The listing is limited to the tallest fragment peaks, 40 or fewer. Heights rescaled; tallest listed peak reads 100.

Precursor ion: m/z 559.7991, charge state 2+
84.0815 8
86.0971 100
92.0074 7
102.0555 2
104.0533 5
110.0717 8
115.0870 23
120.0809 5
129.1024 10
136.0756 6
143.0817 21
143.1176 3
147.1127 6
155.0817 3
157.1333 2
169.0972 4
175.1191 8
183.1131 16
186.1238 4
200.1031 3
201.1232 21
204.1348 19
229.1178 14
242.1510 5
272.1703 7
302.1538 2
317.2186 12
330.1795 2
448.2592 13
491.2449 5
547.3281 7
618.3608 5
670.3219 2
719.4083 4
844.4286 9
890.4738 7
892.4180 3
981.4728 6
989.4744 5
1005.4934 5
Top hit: LDGNTAVMLGK (prob. 99%)
PTMs: none
Theoretical neutral mass: 1117.5801 Da
Backbone bonds with an ion: 9 of 10
Observed mass: 1117.584 Da
Peaks accounted for: imm(K-NH3) 84.0815, imm(L/I) 86.0971, imm(M) 104.0533, y1-H2O 129.1024, y1 147.1127, y2-H2O 186.1238, a2 201.1232, y2 204.1348, b2 229.1178, int AVM 302.1538, y3 317.2186, y4 448.2592, y5 547.3281, y6 618.3608, y7 719.4083, y9 890.4738, y10 1005.4934

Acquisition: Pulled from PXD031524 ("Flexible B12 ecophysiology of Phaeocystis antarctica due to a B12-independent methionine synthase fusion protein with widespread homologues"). Sampled organism(s): Phaeocystis antarctica. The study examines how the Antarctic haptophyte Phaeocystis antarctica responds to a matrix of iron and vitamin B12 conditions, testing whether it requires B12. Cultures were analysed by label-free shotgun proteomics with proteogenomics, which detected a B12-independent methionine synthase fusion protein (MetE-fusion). Digested with trypsin. The spectra were recorded on Q Exactive.